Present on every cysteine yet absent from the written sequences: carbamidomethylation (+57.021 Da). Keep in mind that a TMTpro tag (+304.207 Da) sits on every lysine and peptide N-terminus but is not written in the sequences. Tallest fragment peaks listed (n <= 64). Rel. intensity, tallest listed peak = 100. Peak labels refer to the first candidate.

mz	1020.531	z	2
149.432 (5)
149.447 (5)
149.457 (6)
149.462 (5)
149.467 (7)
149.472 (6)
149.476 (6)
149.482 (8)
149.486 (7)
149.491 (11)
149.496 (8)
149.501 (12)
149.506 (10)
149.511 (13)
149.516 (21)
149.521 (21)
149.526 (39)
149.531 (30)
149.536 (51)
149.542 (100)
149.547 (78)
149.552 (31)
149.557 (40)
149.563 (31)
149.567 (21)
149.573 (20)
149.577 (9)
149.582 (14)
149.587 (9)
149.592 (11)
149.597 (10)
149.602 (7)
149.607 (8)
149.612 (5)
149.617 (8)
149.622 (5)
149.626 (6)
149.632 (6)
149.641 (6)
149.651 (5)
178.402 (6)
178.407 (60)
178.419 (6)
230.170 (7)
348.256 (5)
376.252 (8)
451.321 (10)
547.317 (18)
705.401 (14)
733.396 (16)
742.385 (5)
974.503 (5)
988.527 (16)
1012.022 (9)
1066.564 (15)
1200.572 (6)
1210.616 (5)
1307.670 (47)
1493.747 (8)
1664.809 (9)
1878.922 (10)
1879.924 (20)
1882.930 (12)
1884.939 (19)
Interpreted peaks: 742.385 [y8] | 1066.564 [y11 +PQV] | 1210.616 [y13 +GS] | 1307.670 [y14 +P] | 1493.747 [y15 +W] | 1664.809 [y17 +GN] | 376.252 [b1 +A] | 547.317 [b3 +GN] | 733.396 [b4 +W] | 974.503 [b7 +PGS] | 348.256 [a1] | 705.401 [a4] | 1012.022 [p-NH3++]
Likeliest peptide: AGNWPGSPQVSGPSPAAR (fairly confident)
Modified residues: only the fixed ones | Calculated monoisotopic mass: 2039.0509 Da | Share of listed intensity explained: 16% | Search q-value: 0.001 | Source protein: Mediator of RNA polymerase II transcription subunit 14 (MED14, O60244) | Neutral mass: 2039.047 Da

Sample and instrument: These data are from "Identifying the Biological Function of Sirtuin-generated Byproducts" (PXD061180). Organism of origin: Homo sapiens. The sample: strain: HCT116; material: cell lysate; extract: soluble fraction after 48-58 °C heat gradient; multiplexed treatments: water control, O-acetyl-ADP-ribose, ADP-ribose, nicotinamide, NAD, AMP (1 mM each). Enzyme used for proteolysis: trypsin. MS/MS on Orbitrap Fusion Lumos, fragmentation by HCD.